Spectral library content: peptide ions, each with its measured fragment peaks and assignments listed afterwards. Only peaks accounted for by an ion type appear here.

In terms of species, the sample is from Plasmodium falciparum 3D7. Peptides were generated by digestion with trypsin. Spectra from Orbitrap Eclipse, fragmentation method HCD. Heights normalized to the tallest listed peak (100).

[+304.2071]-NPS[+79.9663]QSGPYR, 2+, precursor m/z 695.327
873.421  39 = y(8)-H3PO4
857.444  7 = b(6)-H3PO4
800.423  3 = b(5)-H3PO4
776.368  3 = y(7)-H3PO4
713.390  3 = b(4)-H3PO4
707.347  7 = y(6)
646.340  100 = parent-H3PO4^2
585.333  4 = b(3)-H3PO4
579.289  6 = y(5)
562.262  3 = y(5)-NH3
492.257  10 = y(4)
475.230  10 = y(4)-NH3
435.235  5 = y(3)
419.258  40 = b(1)
418.209  15 = y(3)-NH3
391.263  8 = a(1)
321.156  3 = y(2)-NH3
305.214  8 = tag ion
175.119  16 = y(1)
158.092  3 = y(1)-NH3
Probability correct: 99%

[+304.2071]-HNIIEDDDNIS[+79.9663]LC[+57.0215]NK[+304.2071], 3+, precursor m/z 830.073
1370.647  13 = b(9)
1256.608  13 = b(8)
1141.581  8 = b(7)
1026.554  13 = b(6)
1020.582  10 = y(6)-H3PO4
911.526  21 = b(5)
907.499  23 = y(5)-H3PO4
838.478  10 = y(4)
782.485  53 = b(4)
754.490  7 = a(4)
725.394  66 = y(3)
708.369  8 = y(3)-NH3
685.829  13 = b(9)^2
669.401  73 = b(3)
641.406  27 = a(3)
628.808  32 = b(8)^2
571.294  9 = b(7)^2
565.363  70 = y(2)
556.317  73 = b(2)
548.337  8 = y(2)-NH3
528.321  9 = a(2)
513.781  16 = b(6)^2
456.267  18 = b(5)^2
451.320  85 = y(1)
442.273  65 = b(1)
414.279  16 = a(1)
391.746  13 = b(4)^2
335.204  77 = b(3)^2
305.214  49 = tag ion
278.662  100 = b(2)^2
231.061  6 = int DD
228.134  7 = int NI
221.640  9 = b(1)^2
200.139  9 = int NI-CO
110.071  18 = immonium H
Probability correct: 99%